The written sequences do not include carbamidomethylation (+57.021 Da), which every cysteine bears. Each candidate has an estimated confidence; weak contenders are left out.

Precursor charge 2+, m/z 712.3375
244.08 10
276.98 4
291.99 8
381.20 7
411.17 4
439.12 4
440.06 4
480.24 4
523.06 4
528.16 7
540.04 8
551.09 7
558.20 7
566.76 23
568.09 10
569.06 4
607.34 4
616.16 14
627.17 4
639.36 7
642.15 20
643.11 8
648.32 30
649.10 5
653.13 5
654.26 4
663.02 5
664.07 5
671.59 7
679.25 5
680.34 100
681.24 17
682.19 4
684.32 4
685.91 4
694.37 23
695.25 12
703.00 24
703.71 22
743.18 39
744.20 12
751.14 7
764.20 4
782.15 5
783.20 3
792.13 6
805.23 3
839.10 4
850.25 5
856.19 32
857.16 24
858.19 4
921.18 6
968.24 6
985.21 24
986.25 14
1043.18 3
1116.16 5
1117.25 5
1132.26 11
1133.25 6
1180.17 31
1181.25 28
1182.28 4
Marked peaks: 244.08 is y2 +PK, 381.20 is y3 +H, 528.16 is y4 +M(ox), 642.15 is y5 +N, 743.18 is y6 +T, 856.19 is y7 +L, 985.21 is y8 +E, 1132.26 is y9 +F, 566.76 is y9 2+, 648.32 is y10 2+ +Y, 291.99 is b3 +GAY, 439.12 is b4 +F, 568.09 is b5 +E, 782.15 is b7 +LT, 1043.18 is b9 +NM(ox), 1180.17 is b10 +H, 968.24 is y8-NH3, 663.02 is b6-H2O, 764.20 is b7-H2O, 411.17 is a4, 540.04 is a5, 703.00 is parent-H2O 2+, 569.06 is b5 isotope, 643.11 is y5 isotope, 744.20 is y6 isotope, 783.20 is b7 isotope, 986.25 is y8 isotope, 1133.25 is y9 isotope, 1181.25 is b10 isotope
Candidates, best first:
1. GAYFELTNM(ox)HPK 99%
Formula: C64H94N16O19S; Monoisotopic mass: 1422.6602 Da; Mass error: +0.2 ppm; Explained intensity: 53%; Bonds covered: 9 of 11; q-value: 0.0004; Organism: Ceratopteris richardii

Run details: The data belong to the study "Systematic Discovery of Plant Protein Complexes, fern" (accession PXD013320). Sample origin: Ceratopteris richardii. Recorded for this sample: run type: fraction series; material: frond extract; extract: native extract, size exclusion chromatography. Digested with trypsin. Mass spectrometer used: Orbitrap Fusion. Fragment m/z values are accurate only to about 0.5.